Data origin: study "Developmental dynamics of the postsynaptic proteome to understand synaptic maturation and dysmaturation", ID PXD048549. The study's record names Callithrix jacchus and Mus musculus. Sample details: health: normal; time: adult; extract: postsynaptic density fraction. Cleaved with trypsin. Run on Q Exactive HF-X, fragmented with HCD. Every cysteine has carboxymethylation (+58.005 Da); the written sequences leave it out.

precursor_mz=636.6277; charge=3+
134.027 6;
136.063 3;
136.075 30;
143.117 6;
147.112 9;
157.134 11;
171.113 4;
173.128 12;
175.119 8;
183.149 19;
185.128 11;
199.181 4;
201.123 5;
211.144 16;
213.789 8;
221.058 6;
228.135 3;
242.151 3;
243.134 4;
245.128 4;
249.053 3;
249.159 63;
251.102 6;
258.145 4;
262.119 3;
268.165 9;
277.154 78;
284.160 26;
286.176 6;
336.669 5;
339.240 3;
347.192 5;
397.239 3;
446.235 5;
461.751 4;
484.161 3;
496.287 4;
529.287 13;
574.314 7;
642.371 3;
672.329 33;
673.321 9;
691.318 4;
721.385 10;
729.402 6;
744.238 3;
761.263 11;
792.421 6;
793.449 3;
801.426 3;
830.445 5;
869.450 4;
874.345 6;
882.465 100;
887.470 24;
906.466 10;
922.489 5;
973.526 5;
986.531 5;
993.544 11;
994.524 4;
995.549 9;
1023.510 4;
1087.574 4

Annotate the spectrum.
147.112 y1, 347.192 y3, 574.314 y5, 721.385 y6, 792.421 y7, 906.466 y8, 484.161 b4, 761.263 b6, 874.345 b7, 258.145 y2-18, 744.238 b6-17, 134.027 a1, 136.075 Y immonium

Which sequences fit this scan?
CNAHYNLQNAFNLAEK - very strong, 99%

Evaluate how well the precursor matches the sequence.
The calculated value is m/z 636.6283, and the resulting error is -1.0 ppm.

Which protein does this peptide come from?
Spectrin beta chain (SPTBN2, A0A8I3WMR6, Callithrix jacchus), residues 238 to 253 (not unique: other genes encoding it, 1).

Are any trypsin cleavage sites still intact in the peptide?
No missed sites.